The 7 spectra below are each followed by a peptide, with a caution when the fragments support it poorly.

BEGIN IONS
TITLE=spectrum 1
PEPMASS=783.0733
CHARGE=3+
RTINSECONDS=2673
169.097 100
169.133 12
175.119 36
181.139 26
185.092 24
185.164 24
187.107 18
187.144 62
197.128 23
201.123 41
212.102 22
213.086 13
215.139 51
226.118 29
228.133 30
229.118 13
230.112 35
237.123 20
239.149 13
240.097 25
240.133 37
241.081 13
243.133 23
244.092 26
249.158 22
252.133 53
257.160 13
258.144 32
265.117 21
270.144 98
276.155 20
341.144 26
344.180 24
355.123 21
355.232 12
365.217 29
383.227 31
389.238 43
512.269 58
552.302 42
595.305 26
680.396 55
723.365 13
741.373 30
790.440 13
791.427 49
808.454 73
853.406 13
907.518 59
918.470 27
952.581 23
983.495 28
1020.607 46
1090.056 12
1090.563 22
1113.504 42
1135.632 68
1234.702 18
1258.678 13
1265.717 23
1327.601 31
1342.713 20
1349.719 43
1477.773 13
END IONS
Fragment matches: b2 = 169.10, b3 = 270.14, y6 = 808.45, y9 = 1135.63, int TL-CO = 187.14, y7 = 907.52, b5 = 512.27, y5 = 680.40, b3-H2O = 252.13, int TL = 215.14, y6-NH3 = 791.43, y8 = 1020.61, y11 = 1349.72, y3 = 389.24, b10 = 1113.50, y4 = 552.30, int DL-CO = 201.12, int TQ = 230.11, y2-H2O = 258.14, b12 = 1327.60, b4 = 383.23, b7 = 741.37, int VQ = 228.13, b4-H2O = 365.22, y15^2+ = 918.47, int QD = 244.09, b6-H2O = 595.31, int TLE = 344.18, int LE = 243.13, int TL-H2O = 197.13, y18^2+ iso1 = 1090.56, int TQ-H2O = 212.10, y2 = 276.16, y10 = 1234.70, b7-H2O = 723.37, y12 = 1477.77, int QK = 257.16, y6-H2O = 790.44, int DL = 229.12, y18^2+ = 1090.06, a4 = 355.23
First choice: PATLETQEQDVDLVQKYLEK
Confidence in the match: 0.99
Share of listed intensity explained: 75%
Protein: Interstitial collagenase (MMP1, P03956)
Residues whose order the peaks leave open: P1-A2, T6-Q7, E19-K20

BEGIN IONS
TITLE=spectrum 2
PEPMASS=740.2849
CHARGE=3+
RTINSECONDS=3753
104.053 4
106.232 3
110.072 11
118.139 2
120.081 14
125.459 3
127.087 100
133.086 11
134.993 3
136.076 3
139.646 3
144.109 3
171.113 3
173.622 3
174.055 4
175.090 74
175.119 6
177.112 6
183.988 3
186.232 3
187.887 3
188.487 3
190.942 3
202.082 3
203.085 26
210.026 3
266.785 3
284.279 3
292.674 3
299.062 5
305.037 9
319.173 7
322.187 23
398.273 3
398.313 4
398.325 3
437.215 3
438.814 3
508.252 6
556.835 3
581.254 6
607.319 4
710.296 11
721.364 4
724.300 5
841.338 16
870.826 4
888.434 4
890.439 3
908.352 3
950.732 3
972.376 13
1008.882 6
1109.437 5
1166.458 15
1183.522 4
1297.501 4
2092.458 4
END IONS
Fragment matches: a2 = 175.09, b2 = 203.09, y7 = 841.34, y10 = 1166.46, y8 = 972.38, H immonium = 110.07, y6 = 710.30, y3 = 319.17, y1 = 175.12, y5 = 581.25, y18^2+ = 1008.88, y9 = 1109.44, y15-H2O^2+ = 870.83, M immonium = 104.05, y11 = 1297.50, int SN = 202.08
First choice: AMSNGN[Deamidated]MNTMGHMMEMMGSR
Confidence in the match: 0.35
Competing matches: AMSNGNMN[Deamidated]TMGHMMEMMGSR - 0.30; AMSN[Deamidated]GNMNTMGHMMEMMGSR - 0.30
The site of the modification is ambiguous.
Protein: Cyclic AMP-responsive element-binding protein 5 (CREB5, Q02930)

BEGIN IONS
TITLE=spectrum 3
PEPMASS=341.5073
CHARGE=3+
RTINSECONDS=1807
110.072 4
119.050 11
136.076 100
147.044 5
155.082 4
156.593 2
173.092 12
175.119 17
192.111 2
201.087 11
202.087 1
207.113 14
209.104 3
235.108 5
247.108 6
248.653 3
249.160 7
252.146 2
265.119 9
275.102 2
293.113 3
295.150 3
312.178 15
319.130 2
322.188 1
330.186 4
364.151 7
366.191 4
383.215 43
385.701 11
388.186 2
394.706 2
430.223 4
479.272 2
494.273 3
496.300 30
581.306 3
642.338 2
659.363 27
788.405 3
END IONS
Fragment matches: Y immonium = 136.08, y3 = 383.22, y4 = 496.30, y5 = 659.36, y1 = 175.12, y2 = 312.18, a2 = 207.11, int AE-CO = 173.09, int AE = 201.09, y6-H2O^2+ = 385.70, int EY-CO = 265.12, b3 = 364.15, b2 = 235.11, y5^2+ = 330.19, H immonium = 110.07, y7^2+ = 430.22, y3-NH3 = 366.19, y4^2+ = 248.65, int AH = 209.10, y6 = 788.41, y2-NH3 = 295.15, int EY = 293.11, y4-NH3 = 479.27, y3^2+ = 192.11, y6^2+ = 394.71, y2^2+ = 156.59, y5-NH3 = 642.34, int EY-H2O = 275.10, int LAH = 322.19
First choice: YAEYLAHR
Confidence in the match: 0.99
Share of listed intensity explained: 88%
Protein: Nuclear protein AMMECR1 (AMMECR1, Q9Y4X0)
Residues whose order the peaks leave open: none

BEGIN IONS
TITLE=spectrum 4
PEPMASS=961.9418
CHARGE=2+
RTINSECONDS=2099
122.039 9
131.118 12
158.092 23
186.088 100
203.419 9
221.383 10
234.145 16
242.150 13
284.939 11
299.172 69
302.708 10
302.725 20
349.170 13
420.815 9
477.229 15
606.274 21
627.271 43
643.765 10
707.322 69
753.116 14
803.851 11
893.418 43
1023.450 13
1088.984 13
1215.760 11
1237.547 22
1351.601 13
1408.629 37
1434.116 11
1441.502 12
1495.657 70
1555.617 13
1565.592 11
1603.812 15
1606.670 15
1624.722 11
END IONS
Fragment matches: b2 = 186.09, y14 = 1495.66, y6 = 707.32, b3 = 299.17, y8 = 893.42, y13 = 1408.63, a2 = 158.09, y11 = 1237.55, y5 = 606.27, y2 = 234.15, y15-NH3 = 1606.67, y4 = 477.23, int LQ = 242.15, y3 = 349.17, y12 = 1351.60, y15-NH3^2+ = 803.85
First choice: NALQSGNSQESVTEQDSK selected as M+1
Confidence in the match: 0.90
Share of listed intensity explained: 67%
Residues whose order the peaks leave open: N1-A2, S8-E10, S11-V12, S17-K18

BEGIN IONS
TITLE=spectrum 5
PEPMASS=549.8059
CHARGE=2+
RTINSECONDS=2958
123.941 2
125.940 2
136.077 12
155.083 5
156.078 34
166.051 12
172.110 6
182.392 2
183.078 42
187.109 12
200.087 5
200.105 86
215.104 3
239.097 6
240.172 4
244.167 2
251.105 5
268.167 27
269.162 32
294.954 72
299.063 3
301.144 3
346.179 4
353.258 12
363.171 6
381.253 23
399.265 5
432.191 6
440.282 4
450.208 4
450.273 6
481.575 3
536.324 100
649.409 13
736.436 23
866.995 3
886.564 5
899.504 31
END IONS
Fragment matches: y5 = 536.32, b2 = 200.11, b2-NH3 = 183.08, y1 = 156.08, y2 = 269.16, y8 = 899.50, int LPG = 268.17, int LPGI = 381.25, y7 = 736.44, y6 = 649.41, Y immonium = 136.08, b4-H2O = 432.19, a2 = 172.11, b3 = 363.17, int YS = 251.11, int PG = 155.08, b4 = 450.21
First choice: AQYSLPGILH
Confidence in the match: 0.99
Share of listed intensity explained: 73%
Protein: Striatin (STRN, O43815)
Residues whose order the peaks leave open: A1-Q2, P6-I8

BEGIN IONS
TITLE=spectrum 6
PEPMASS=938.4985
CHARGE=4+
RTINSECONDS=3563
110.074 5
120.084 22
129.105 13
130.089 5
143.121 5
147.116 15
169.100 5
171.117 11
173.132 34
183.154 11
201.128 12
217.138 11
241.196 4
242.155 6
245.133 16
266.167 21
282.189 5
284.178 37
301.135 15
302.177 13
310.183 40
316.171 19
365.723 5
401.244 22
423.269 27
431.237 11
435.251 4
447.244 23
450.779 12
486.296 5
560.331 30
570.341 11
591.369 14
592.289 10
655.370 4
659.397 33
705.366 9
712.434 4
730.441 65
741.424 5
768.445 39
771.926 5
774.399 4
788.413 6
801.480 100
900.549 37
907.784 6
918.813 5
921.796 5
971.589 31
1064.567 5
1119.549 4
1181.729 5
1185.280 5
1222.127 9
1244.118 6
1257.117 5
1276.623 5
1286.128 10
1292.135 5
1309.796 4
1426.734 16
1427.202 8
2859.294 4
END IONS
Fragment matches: y7 = 801.48, y6 = 730.44, y2 = 284.18, y8 = 900.55, y5 = 659.40, y9 = 971.59, y4 = 560.33, y3 = 447.24, y7^2+ = 401.24, F immonium = 120.08, y2-H2O = 266.17, y1 = 147.12, y11^2+ = 591.37, y1-H2O = 129.11, y8^2+ = 450.78, b4-NH3 = 431.24, H immonium = 110.07, y9^2+ = 486.30, y11 = 1181.73, y1-NH3 = 130.09, y15^2+ = 741.42, y6^2+ = 365.72, b30^3+ = 1064.57, y13 = 1309.80
First choice: GYVKQSLNC[Carbamidomethyl]LTKRSITFLC[Carbamidomethyl]GDAGPLAVAAVLYHK
Confidence in the match: 0.60
Competing matches: something else - 0.40

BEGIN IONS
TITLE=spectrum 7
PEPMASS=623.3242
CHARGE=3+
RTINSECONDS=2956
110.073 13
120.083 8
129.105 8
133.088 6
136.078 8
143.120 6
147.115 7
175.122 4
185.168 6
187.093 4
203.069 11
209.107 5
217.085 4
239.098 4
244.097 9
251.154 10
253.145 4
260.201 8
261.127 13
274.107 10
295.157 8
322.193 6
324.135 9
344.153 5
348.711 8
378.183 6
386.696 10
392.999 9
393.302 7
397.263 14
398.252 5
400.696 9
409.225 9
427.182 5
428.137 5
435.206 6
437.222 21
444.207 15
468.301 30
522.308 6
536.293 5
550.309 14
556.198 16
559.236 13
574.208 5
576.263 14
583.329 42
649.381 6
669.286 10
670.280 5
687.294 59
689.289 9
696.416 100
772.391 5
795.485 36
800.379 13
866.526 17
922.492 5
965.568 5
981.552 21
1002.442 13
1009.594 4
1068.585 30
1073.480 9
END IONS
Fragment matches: y6 = 696.42, y5 = 583.33, y7 = 795.49, y4 = 468.30, y10 = 1068.59, int LDAH = 437.22, y9 = 981.55, y8 = 866.53, y3 = 397.26, H immonium = 110.07, int SD = 203.07, int SDA = 274.11, int HL = 251.15, int DQ = 244.10, int DAH = 324.14, y2 = 260.20, y1-H2O = 129.11, y6^2+ = 348.71, y1 = 147.12, a1 = 143.12, int AHL = 322.19, int AH = 209.11
First choice: [Acetyl]-KIC[Carbamidomethyl]DQISDAVLDAHLK
Confidence in the match: 0.98
Share of listed intensity explained: 53%
Protein: S-adenosylmethionine synthase isoform type-1 (MAT1A, Q00266)
Residues whose order the peaks leave open: K1-I6

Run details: Organism(s): Homo sapiens. The fragmentation method was HCD.